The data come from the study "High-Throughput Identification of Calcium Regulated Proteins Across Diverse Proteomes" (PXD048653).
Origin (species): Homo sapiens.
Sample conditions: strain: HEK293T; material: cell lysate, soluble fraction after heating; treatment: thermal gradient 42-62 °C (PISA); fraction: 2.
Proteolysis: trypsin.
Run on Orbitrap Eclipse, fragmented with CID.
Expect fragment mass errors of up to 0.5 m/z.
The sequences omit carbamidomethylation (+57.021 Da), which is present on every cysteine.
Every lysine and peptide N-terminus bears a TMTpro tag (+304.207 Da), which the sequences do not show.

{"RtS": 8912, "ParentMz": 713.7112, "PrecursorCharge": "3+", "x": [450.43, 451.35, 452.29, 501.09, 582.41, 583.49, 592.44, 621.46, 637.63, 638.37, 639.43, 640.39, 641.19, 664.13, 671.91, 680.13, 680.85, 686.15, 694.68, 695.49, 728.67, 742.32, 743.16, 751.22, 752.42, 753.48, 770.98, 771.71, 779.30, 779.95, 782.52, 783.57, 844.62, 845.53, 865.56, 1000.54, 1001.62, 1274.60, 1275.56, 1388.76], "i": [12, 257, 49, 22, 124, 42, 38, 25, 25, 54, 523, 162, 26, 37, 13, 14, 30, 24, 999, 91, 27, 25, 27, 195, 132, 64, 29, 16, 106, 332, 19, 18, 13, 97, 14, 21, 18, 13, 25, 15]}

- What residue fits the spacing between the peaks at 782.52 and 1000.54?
  The gap equals 218.02 and corresponds to tryptophan (W) with dioxidation, which has a residue mass of 218.07.

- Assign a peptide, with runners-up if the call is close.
  SLNYW[+31.9898]CNLLGMK
Reliability: fairly high

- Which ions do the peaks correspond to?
  451.35 = y1+ | 452.29 = y1+ iso1 | 582.41 = y2+ | 583.49 = y2+ iso1 | 621.46 = y3-H2O+ | 639.43 = y3+ | 640.39 = y3+ iso1 | 694.68 = b8++ | 751.22 = b9++ | 779.30 = b10++ | 782.52 = b4+ | 1000.54 = b5+ | 1274.60 = b7+

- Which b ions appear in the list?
  b4, b5, b7, b8, b9 and b10.

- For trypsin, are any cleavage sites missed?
  Zero.

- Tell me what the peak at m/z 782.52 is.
  m/z 782.52, ion b4+, the first 4 residues (SLNY), charge 1+.

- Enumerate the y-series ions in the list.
  y1, y2 and y3.